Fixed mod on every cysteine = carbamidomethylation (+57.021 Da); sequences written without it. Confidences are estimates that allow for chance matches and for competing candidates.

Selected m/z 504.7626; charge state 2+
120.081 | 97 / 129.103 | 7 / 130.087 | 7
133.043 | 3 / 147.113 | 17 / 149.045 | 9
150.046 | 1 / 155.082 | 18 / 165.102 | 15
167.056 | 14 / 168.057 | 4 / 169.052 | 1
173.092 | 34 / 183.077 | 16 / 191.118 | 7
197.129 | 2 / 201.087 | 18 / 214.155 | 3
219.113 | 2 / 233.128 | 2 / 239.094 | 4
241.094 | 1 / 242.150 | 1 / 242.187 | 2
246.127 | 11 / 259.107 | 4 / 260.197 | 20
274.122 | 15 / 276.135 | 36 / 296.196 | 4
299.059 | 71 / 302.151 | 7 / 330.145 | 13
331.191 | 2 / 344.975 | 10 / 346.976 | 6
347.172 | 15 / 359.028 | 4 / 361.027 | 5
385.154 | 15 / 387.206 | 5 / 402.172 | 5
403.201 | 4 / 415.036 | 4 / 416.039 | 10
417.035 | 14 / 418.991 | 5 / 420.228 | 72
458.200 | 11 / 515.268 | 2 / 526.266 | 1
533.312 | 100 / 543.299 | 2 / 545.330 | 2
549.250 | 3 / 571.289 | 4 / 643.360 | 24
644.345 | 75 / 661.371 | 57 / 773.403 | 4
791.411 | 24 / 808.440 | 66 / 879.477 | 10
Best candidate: EAFQICLK (confidence 99%)
Modified residues: only the fixed ones
Calculated monoisotopic mass: 1007.5110 Da
Share of listed intensity explained: 74%
Observed mass: 1007.511 Da
Explained peaks: {"Imm-F": 120.081, "y_1-H2O": 129.103, "y_1-NH3": 130.087, "Imm-C(cam)": 133.043, "y_1": 147.113, "a_2": 173.092, "b_2-H2O": 183.077, "int. AF-CO": 191.118, "b_2": 201.087, "int. QI-CO": 214.155, "int. AF": 219.113, "int. QI": 242.150, "y_2-H2O": 242.187, "int. IC-CO": 246.127, "y_2": 260.197, "int. IC": 274.122, "int. FQ": 276.135, "b_3-H2O": 330.145, "y_5++": 331.191, "int. AFQ": 347.172, "int. ICL": 387.206, "y_3-NH3": 403.201, "y_3": 420.228, "b_4-H2O": 458.200, "int. QICL": 515.268, "y_4": 533.312, "int. FQIC": 549.250, "b_5-H2O": 571.289, "y_5-NH3": 644.345, "y_5": 661.371, "y_6-NH3": 791.411, "y_6": 808.440, "y_7": 879.477}

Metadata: The study covers Spodoptera frugiperda and Trichoplusia ni. Digest: trypsin. Fragment peaks have been charge-reduced to 1+ wherever their charge could be determined.